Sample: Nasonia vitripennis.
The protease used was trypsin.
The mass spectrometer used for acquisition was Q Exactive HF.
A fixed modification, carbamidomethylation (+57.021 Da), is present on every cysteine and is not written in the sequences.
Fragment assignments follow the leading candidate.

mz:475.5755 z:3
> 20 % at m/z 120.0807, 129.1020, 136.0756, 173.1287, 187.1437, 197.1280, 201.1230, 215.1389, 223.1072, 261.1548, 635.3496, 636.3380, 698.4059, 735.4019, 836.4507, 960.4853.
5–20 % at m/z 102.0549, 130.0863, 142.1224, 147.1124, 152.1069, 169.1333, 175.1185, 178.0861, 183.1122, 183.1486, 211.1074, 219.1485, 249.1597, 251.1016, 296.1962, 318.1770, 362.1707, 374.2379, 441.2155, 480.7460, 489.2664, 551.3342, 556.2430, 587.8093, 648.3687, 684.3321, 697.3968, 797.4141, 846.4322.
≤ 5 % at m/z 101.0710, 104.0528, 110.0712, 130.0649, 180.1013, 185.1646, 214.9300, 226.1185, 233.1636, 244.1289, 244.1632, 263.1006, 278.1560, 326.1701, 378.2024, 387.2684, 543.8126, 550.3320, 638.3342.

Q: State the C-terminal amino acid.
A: It is lysine (K).

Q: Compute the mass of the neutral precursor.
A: With 1.00728 as the proton mass, (m/z − 1.00728) × 3 = 1423.705 Da.

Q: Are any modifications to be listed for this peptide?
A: No, nothing to report.

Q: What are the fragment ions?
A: y1 (147.1124); y2 (278.1560); y3 (441.2155); y4 (556.2430); y5 (684.3321); y6 (797.4141); y7 (960.4853); y7^2 (480.7460); y9^2 (587.8093); b2 (251.1016); y1-18 (129.1020); y1-17 (130.0863); a2 (223.1072); internal YTL (378.2024); immonium M (104.0528); immonium Y (136.0756)

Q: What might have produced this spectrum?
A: SYTLYLKDYMK
Probability correct: 99%